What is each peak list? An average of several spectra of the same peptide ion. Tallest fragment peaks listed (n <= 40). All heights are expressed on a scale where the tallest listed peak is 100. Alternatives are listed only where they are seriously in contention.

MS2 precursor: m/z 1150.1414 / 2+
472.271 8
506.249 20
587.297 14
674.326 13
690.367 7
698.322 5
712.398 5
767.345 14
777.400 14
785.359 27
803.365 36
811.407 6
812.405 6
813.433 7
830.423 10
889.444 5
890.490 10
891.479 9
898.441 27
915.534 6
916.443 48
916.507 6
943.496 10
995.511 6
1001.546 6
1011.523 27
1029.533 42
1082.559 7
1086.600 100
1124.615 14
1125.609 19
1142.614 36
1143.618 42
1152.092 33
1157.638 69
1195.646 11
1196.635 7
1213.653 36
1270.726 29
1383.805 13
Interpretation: SLSLADSELLLAPVISALGSGSAK (confident, 99%)
Modified residues: none
Calculated mass: 2298.2682 Da
Intensity explained: 84%
Backbone bonds with an ion: 12 of 23
Residues the ladder does not order: S1-A5, P13-V14, A17-L18, G19-K24
Peak annotations:
| m/z | ion |
|---|---|
| 1086.600 | y12 |
| 1157.638 | y13 |
| 916.443 | b9 |
| 1029.533 | b10 |
| 1143.618 | b11 isotope |
| 1213.653 | b12 |
| 1142.614 | b11 |
| 803.365 | b8 |
| 1270.726 | y14 |
| 785.359 | b8-H2O |
| 1011.523 | b10-H2O |
| 898.441 | b9-H2O |
| 506.249 | y6 |
| 1125.609 | b11-H2O isotope |
| 587.297 | b6 |
| 777.400 | y9 |
| 1124.615 | b11-H2O |
| 674.326 | b7 |
| 1383.805 | y15 |
| 1195.646 | b12-H2O |
| 890.490 | y10 |
| 891.479 | y10 isotope |
| 472.271 | b5 |
| 690.367 | y8 |
| 1196.635 | b12-H2O isotope |
| 1001.546 | a10 |

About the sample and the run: The sample under study is from Zea mays. Fragmented by CID.